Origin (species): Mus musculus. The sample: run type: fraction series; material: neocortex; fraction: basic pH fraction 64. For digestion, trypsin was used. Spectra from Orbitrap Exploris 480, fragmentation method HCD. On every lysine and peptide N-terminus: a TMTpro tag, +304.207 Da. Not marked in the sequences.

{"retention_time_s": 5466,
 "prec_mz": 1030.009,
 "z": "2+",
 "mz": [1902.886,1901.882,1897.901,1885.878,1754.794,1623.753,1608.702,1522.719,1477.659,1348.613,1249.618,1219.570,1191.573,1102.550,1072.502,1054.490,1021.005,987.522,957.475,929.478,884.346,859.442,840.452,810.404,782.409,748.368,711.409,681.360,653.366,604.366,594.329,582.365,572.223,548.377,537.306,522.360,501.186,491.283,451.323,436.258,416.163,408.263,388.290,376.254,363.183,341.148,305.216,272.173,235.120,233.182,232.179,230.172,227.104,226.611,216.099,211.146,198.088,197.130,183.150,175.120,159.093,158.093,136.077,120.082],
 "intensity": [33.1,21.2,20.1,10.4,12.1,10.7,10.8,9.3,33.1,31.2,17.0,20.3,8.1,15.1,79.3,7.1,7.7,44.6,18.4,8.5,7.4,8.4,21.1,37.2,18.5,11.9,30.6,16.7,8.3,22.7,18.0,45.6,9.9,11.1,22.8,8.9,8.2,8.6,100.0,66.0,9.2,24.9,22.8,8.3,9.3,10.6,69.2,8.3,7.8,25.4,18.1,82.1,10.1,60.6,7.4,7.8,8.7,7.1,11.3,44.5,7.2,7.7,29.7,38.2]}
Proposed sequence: MTGSEFDFEEMK
P(correct): 0.99
Mods: only the fixed ones; Chemical formula: C78[13C]14H141N15[15N]4O29S2; Explained intensity: 58%; Cleavages seen: 11 of 11; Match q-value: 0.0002; Protein's organism: Mus musculus; Measured neutral mass: 2058.003 Da; Order not fixed by the main ion series: none
Fragment annotation: 451.323 (y1), 582.365 (y2), 711.409 (y3), 840.452 (y4), 987.522 (y5), 1102.550 (y6), 1249.618 (y7), 1522.719 (y10), 1623.753 (y11), 436.258 (b1), 537.306 (b2), 594.329 (b3), 681.360 (b4), 810.404 (b5), 957.475 (b6), 1072.502 (b7), 1219.570 (b8), 1348.613 (b9), 1477.659 (b10), 1608.702 (b11), 1054.490 (b7-18), 408.263 (a1), 653.366 (a4), 782.409 (a5), 929.478 (a6), 1191.573 (a8), 1021.005 (precursor-18(2+)), 120.082 (imm F), 305.216 (cleaved tag)